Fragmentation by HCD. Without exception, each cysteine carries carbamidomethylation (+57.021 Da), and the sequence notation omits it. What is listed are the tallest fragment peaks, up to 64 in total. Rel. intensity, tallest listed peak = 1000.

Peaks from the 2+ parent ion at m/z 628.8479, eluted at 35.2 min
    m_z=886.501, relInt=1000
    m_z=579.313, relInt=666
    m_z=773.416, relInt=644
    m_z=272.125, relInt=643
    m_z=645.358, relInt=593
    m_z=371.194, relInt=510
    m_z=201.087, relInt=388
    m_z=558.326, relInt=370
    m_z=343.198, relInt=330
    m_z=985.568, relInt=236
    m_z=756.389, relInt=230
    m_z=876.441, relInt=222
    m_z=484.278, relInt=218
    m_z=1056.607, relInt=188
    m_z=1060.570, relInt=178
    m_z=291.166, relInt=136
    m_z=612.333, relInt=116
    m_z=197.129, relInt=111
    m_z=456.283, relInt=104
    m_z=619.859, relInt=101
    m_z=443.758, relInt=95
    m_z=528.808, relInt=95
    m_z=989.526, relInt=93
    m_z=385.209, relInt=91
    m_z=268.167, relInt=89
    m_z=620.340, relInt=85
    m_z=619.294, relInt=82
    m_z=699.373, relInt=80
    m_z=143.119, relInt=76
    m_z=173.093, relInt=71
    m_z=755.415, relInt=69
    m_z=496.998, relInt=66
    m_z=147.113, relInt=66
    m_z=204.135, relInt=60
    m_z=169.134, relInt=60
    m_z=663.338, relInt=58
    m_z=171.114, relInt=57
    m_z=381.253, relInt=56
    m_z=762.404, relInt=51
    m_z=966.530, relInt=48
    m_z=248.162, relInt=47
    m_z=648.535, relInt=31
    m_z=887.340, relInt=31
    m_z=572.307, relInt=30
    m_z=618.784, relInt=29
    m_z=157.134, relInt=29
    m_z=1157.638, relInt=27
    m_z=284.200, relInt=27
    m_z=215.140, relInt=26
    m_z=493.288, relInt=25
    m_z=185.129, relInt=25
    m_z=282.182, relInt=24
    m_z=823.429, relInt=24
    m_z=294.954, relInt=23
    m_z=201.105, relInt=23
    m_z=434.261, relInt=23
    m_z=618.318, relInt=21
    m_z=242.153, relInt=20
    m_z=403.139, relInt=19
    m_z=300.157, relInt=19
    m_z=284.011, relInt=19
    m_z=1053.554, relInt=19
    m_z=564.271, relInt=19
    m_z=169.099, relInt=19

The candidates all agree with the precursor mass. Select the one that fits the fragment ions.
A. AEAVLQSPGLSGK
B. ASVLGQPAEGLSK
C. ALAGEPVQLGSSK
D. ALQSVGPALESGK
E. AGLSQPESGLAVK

Candidate A, AEAVLQSPGLSGK. Matches (b and y ions) = 20 for A, 1 for B, 2 for C, 6 for D and 2 for E.

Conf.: 99%
Peak identities:
| m/z | ion |
|---|---|
| 143.119 | internal AV-CO |
| 147.113 | y1 |
| 171.114 | internal AV |
| 173.093 | a2 |
| 201.087 | b2 |
| 204.135 | y2 |
| 242.153 | internal LQ |
| 268.167 | internal PGL |
| 272.125 | b3 |
| 284.200 | internal AVL |
| 291.166 | y3 |
| 300.157 | internal EAV |
| 343.198 | a4 |
| 371.194 | b4 |
| 443.758 | y9^2 |
| 456.283 | a5 |
| 484.278 | b5 |
| 493.288 | y10^2 |
| 528.808 | y11^2 |
| 558.326 | y6 |
| 612.333 | b6 |
| 620.340 | precursor-NH3^2 |
| 645.358 | y7 |
| 699.373 | b7 |
| 756.389 | y8-NH3 |
| 773.416 | y8 |
| 886.501 | y9 |
| 966.530 | b10 |
| 985.568 | y10 |
| 1053.554 | b11 |
| 1056.607 | y11 |